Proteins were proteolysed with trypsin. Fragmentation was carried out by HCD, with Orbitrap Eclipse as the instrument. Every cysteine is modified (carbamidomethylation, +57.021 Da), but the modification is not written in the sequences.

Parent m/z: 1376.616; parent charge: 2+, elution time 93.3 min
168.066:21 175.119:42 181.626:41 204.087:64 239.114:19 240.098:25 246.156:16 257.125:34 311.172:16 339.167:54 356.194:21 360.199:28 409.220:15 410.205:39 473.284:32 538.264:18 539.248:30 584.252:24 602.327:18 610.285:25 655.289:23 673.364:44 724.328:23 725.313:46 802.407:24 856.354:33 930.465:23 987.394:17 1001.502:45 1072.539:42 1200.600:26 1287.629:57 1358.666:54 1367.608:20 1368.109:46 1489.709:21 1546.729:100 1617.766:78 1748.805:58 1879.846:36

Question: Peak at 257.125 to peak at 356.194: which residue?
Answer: They sit 99.069 apart, and that matches valine (V) (residue mass 99.068).

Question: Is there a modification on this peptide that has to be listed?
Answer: Modifications to report: none.

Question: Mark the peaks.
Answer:
175.119,y1 +R
246.156,y2 +A
360.199,y3 +N
473.284,y4 +L
602.327,y5 +E
673.364,y6 +A
802.407,y7 +E
930.465,y8 +Q
1001.502,y9 +A
1072.539,y10 +A
1200.600,y11 +Q
1287.629,y12 +S
1358.666,y13 +A
1489.709,y14 +M
1546.729,y15 +G
1617.766,y16 +A
1748.805,y17 +M
1879.846,y18 +M
257.125,b2 +QQ
356.194,b3 +V
239.114,b2-18
240.098,b2-17
339.167,b3-17
409.220,b4-18
410.205,b4-17
538.264,b5-18
539.248,b5-17
610.285,b6-17
724.328,b7-18
725.313,b7-17
856.354,b8-17
987.394,b9-17
1367.608,precursor-18^2
1368.109,precursor-17^2

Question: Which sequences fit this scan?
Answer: QQVAEADMMMAGMASQAAQEAELNAR (0.99)

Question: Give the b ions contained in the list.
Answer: b2 and b3.